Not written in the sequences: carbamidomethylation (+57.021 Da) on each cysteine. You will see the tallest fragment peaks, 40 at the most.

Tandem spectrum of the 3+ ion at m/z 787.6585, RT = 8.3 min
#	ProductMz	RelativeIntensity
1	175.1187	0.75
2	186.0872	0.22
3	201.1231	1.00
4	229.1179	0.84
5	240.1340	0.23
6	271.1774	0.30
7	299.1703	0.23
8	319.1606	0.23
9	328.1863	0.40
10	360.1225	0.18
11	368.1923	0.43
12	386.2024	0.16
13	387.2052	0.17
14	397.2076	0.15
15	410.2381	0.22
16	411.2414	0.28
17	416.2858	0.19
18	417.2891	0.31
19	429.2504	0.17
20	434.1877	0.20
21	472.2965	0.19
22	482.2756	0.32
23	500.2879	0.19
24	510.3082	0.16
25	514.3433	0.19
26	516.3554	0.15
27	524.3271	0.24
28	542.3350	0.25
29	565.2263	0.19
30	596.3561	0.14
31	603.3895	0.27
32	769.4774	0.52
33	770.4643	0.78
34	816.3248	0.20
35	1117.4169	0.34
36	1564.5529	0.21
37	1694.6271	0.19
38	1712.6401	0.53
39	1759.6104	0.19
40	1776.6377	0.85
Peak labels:
a2	201.1231
b2	229.1179
y3	319.1606
b3	328.1863
int. PDM[Oxidation]	360.1225
y4	434.1877
y5	565.2263
y7	816.3248
y10	1117.4169
y14	1564.5529
y16-CH4SO	1712.6401
y16-NH3	1759.6104
y16	1776.6377
Best match: DLVASVPDM[Oxidation]QGDGEDNHMDGDK (90%)
Mods: oxidation on M9 | Chemical formula: C93H145N27O41S2 | Precursor error: +0.2 ppm | Backbone bonds with an ion: 9 of 21 | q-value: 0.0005 | Neutral mass: 2359.954 Da | Order taken from the database: D1-L2, A4-V6, P7-D8, M9-D12, G13-D15, N16-H17, G20-K22

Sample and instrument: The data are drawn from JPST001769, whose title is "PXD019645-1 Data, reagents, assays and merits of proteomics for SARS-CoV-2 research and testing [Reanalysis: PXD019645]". For digestion, trypsin was used. Mass spectrometer: Orbitrap Fusion Lumos.